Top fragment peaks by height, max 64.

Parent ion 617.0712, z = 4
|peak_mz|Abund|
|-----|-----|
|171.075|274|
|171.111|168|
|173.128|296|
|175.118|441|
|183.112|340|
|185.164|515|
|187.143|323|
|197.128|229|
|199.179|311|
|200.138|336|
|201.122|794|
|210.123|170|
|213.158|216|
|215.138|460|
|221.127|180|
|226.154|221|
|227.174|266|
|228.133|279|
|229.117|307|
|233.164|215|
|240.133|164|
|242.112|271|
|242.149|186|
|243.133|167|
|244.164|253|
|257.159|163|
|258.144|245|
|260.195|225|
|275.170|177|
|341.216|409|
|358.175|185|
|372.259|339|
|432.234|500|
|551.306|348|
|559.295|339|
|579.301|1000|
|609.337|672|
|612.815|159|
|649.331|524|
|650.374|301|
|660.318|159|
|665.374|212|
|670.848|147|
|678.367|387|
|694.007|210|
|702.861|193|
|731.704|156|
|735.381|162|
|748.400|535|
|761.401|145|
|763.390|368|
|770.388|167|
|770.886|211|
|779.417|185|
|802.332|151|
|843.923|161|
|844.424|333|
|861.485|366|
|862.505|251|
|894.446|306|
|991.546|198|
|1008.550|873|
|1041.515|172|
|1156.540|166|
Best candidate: RGFAFVTFDDHDSVDRIVIQK (0.90)
Modified residues: none; Elemental formula: C111H169N31O33; Share of listed intensity explained: 29%; Source protein: Heterogeneous nuclear ribonucleoprotein A1b (HNRNPA1L2, A0A671X7L2); Measured neutral mass: 2464.256 Da; Stretches of unproven order: R1-A4, H11-I17, V18-I19, Q20-K21
Peak annotations: 244.164 (y4 2+); 257.159 (y2-H2O); 258.144 (y2-NH3); 275.170 (y2); 341.216 (int(VIQ)); 432.234 (b4); 551.306 (a5); 579.301 (b5); 612.815 (p-NH3 4+); 650.374 (a6); 660.318 (b17 3+); 678.367 (b6); 761.401 (b7-H2O); 770.388 (y13 2+); 770.886 (y13 2+ 13C); 779.417 (b7); 843.923 (y14 2+); 894.446 (y15 2+); 1041.515 (b9); 1156.540 (b10)

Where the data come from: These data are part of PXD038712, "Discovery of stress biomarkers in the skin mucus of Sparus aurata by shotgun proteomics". The biological material was derived from Sparus aurata. Experimental condition: material: skin mucus; treatment: hypoxia. Digestion was done with trypsin. MS used: Q Exactive.